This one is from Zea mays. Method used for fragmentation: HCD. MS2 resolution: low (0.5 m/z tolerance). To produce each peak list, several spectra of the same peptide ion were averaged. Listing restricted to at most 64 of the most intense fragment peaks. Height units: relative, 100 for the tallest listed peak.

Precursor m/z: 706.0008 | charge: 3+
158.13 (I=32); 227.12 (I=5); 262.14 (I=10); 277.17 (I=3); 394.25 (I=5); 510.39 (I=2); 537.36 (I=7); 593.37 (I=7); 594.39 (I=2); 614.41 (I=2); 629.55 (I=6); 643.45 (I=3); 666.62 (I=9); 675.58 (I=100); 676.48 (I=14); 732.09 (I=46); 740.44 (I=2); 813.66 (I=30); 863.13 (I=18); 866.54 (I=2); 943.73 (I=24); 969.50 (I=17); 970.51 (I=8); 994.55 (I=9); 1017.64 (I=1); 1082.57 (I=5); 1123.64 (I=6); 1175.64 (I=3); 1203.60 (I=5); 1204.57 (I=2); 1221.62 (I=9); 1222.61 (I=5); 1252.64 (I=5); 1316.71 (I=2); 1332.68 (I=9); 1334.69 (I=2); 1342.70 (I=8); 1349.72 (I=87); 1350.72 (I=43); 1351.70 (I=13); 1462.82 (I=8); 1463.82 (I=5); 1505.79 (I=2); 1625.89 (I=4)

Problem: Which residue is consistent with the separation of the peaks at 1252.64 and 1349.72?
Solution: A residue mass of 97.05, that of proline (P), matches the observed gap of 97.08.

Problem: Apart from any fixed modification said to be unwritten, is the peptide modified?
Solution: No modification to report.

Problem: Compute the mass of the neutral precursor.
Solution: With 1.00728 as the proton mass, (m/z − 1.00728) × 3 = 2114.981 Da.

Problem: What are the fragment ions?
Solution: 277.17 y2-NH3, 394.25 b3, 593.37 y5, 594.39 y5 iso1, 629.55 y15³⁺, 666.62 y11-H2O²⁺, 675.58 y11²⁺, 732.09 y12²⁺, 813.66 y13²⁺, 943.73 y15²⁺, 994.55 y8, 1123.64 y9, 1252.64 y10, 1332.68 y11-NH3, 1349.72 y11, 1350.72 y11 iso1, 1462.82 y12, 1463.82 y12 iso1, 1505.79 b12-H2O, 1625.89 y13

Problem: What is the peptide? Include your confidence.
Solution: MVYPYLPEEMRNPDSFK (confidence 99%)